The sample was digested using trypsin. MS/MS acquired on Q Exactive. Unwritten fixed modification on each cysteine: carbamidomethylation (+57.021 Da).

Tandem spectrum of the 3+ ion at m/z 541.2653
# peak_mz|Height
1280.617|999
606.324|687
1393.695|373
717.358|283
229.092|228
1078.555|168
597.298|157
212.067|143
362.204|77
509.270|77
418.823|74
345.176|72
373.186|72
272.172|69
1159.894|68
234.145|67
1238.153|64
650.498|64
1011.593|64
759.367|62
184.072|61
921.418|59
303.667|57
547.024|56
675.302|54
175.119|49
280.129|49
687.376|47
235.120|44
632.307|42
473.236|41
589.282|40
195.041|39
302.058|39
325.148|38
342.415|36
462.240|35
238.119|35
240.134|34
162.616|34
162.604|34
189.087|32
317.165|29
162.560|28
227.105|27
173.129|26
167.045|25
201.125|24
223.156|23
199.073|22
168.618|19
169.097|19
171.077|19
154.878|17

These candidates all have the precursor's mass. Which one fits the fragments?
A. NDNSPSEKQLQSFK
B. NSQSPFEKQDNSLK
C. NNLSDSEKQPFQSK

Option C. In terms of matched b and y ions, the counts are 1 for A, 0 for B and 10 for C.

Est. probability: 99%
Fragment assignments: 1280.617 (y11) | 606.324 (y5) | 1393.695 (y12) | 717.358 (y6-NH3) | 229.092 (b2) | 1078.555 (y9) | 597.298 (y10 2+) | 212.067 (b2-NH3) | 362.204 (y3) | 509.270 (y4) | 345.176 (y3-NH3) | 373.186 (int QPF) | 234.145 (y2) | 303.667 (y5 2+) | 473.236 (int SEKQ) | 325.148 (b3-NH3) | 173.129 (int LS-CO) | 201.125 (int LS)